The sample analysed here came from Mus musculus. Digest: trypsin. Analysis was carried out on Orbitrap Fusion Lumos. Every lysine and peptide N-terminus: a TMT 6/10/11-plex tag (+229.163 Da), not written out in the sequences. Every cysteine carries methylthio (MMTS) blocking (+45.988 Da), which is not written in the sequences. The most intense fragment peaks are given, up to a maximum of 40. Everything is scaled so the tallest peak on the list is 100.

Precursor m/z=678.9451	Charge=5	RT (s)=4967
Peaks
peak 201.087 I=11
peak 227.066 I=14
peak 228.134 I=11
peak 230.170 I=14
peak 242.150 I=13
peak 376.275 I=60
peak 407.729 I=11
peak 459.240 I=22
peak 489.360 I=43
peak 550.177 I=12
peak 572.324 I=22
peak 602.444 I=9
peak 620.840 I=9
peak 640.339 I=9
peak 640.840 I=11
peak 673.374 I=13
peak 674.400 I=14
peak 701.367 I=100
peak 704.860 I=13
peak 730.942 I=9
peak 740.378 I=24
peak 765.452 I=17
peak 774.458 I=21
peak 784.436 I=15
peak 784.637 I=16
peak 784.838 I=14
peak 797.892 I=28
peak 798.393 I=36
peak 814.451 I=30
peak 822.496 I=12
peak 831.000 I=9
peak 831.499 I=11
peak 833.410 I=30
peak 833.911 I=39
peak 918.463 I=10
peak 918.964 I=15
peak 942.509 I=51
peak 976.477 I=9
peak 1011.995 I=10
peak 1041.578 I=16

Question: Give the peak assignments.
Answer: 376.275 = y1 | 489.360 = y2 | 602.444 = y3 | 640.339 = y8++ | 704.860 = y9++ | 740.378 = y10++ | 797.892 = y11++ | 833.410 = y12++ | 918.463 = y14++ | 459.240 = b2 | 572.324 = b3 | 701.367 = b4 | 814.451 = b5 | 942.509 = b6 | 1041.578 = b7 | 673.374 = a4 | 201.087 = internal AE | 228.134 = internal QV | 242.150 = internal LQ | 550.177 = internal ERCD | 230.170 = tag ion | 640.840 = y8++ isotope | 798.393 = y11++ isotope | 833.911 = y12++ isotope | 918.964 = y14++ isotope

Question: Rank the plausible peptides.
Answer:
- NDLQ[Deamidated]LQVQAEADGLADAEERCDQLIK [0.99]

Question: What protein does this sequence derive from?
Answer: Myosin-4 (Myh4, Q5SX39), residues 889 to 914.

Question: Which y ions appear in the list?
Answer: y1, y2, y3, y8, y9, y10, y11, y12 and y14.

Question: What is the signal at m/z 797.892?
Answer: Ion y11++ is the peak at m/z 797.892: the last 11 residues (DAEERCDQLIK), charge 2+.

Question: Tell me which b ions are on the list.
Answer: b2, b3, b4, b5, b6 and b7.